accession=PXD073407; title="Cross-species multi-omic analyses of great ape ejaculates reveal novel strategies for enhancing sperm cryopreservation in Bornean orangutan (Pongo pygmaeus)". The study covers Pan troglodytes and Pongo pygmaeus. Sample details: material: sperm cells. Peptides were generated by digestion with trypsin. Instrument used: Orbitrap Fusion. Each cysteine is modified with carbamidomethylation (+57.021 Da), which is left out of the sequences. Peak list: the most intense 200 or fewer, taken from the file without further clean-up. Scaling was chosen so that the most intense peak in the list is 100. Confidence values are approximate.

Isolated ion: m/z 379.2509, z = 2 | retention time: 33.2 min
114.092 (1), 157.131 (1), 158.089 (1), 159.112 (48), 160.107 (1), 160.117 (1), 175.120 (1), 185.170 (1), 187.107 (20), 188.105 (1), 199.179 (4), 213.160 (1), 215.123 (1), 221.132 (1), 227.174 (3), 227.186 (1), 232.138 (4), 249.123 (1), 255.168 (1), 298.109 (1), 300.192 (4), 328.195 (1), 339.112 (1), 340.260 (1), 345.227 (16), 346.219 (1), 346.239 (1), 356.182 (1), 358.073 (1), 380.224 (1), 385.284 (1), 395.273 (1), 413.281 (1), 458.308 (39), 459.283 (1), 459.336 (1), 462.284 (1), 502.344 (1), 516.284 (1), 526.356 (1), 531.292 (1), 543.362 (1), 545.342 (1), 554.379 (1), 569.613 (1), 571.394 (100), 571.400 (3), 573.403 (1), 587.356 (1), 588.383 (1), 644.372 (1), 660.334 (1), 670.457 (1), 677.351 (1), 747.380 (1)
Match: SVILLGR - near certain
Precursor error: +1.9 ppm
Cleavages seen: 6 of 6
What each peak is: y1 +R 175.120, y2 +G 232.138, y3 +L 345.227, y4 +L 458.308, y5 +I 571.394, y6 +V 670.457, b2 +SV 187.107, b3 +I 300.192, b4 +L 413.281, b5 +L 526.356, y3-NH3 328.195, b4-H2O 395.273, a2 159.112, a4 385.284, int. IL-CO 199.179, int. VI 213.160, int. IL 227.174, int. ILL 340.260, a2 13C 160.117